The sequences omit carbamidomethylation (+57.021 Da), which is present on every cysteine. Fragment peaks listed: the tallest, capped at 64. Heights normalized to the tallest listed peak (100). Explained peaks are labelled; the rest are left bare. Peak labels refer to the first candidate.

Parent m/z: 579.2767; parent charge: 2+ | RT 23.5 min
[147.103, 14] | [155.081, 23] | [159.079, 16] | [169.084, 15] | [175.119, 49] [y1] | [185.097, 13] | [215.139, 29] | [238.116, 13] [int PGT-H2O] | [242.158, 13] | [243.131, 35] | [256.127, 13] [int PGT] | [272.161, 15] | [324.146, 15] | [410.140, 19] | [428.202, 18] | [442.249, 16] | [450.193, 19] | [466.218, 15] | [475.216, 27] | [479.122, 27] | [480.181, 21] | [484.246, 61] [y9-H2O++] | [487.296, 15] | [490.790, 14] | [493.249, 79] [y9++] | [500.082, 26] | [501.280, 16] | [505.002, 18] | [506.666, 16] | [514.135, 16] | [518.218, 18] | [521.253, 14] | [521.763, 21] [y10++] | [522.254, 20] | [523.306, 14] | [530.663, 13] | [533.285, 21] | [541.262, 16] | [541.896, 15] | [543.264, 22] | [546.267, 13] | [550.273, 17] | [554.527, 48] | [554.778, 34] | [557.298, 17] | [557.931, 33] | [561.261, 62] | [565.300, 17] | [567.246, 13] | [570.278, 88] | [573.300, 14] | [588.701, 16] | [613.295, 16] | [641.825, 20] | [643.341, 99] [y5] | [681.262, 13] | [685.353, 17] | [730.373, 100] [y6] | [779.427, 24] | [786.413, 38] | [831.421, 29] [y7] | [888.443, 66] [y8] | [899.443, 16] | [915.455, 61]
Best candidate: DGPGTSPEELR
Probability: 99%
Modifications: none
Molecular formula: C47H76N14O20
Monoisotopic mass: 1156.5360 Da
Share of listed intensity explained: 31%
Cleavages seen: 7 of 10
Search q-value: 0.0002
Protein: AP2 domain transcription factor AP2XII-1 (AP2XII1, S8EQW3)
Location: 314-324
Observed mass: 1156.539 Da
Residues whose order the peaks leave open: P7-L10

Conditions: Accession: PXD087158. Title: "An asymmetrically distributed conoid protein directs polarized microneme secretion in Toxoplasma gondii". Taxon: Toxoplasma gondii ME49. Proximity-labelling proteomics in Toxoplasma gondii to map protein neighbourhoods of the inner conoid. CF5-TurboID samples were compared with cytosolic TurboID controls, and N- and C-terminal ICAT TurboID fusions were compared with matching controls, with two to three biological replicates each. Sample conditions: extract: streptavidin enrichment of biotinylated proteins, in-gel tryptic digest. Enzyme used for proteolysis: trypsin.